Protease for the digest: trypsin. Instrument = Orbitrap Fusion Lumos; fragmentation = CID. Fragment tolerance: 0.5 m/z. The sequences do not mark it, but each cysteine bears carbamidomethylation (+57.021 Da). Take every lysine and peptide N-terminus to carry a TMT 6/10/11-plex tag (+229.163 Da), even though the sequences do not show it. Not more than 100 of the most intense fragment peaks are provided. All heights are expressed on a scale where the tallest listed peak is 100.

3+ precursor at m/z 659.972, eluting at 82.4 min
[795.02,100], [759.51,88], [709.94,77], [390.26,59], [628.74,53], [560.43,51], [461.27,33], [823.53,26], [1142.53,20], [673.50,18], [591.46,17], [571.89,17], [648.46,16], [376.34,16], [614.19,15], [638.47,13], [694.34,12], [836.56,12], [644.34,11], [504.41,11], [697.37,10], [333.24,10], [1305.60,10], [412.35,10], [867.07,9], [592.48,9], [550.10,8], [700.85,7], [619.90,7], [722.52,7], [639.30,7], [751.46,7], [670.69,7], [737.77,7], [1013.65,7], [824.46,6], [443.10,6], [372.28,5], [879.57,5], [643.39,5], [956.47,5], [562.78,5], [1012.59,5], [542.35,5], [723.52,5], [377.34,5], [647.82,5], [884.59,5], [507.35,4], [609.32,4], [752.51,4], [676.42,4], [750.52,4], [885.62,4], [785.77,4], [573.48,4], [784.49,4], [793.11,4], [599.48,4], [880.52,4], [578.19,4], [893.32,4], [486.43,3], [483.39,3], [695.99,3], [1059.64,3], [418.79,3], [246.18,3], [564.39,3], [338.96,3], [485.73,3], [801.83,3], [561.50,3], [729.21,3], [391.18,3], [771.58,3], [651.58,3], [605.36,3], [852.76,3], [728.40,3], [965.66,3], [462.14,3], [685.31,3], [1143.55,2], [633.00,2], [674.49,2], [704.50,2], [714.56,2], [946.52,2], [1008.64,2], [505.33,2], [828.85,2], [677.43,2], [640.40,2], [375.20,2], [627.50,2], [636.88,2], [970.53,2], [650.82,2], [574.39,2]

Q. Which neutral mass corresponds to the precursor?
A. By the relation M = (m/z − 1.00728) × 3, M is 1976.894 Da.

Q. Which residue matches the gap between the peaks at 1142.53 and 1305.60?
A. Measured gap 163.07 versus residue mass 163.06: a match to tyrosine (Y).

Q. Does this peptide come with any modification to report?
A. No, nothing to report.

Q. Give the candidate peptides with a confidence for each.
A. CCFSGDGEYIVAGSAR (confident, 99%)

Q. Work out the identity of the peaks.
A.
795.02: y15++ or b12++
759.51: b11++
709.94: b10++
390.26: y4 or b1
560.43: y6
461.27: y5
823.53: b13++
1142.53: b8
673.50: y7
571.89: b8++
836.56: y8
644.34: b9-H2O++
697.37: b3
333.24: y3
1305.60: b9
867.07: b14++
372.28: y4-H2O
956.47: b6
542.35: y6-H2O
784.49: b4
483.39: y9++
418.79: y8++
246.18: y2
561.50: y6 isotope
965.66: y9
462.14: y5 isotope
1143.55: b8 isotope
674.49: y7 isotope

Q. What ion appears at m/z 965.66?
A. That's y9 at m/z 965.66, in other words the last 9 residues (EYIVAGSAR), charge 1+.

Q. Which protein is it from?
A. Retinoblastoma-binding protein 5 (RBBP5, Q15291), residues 257 to 272.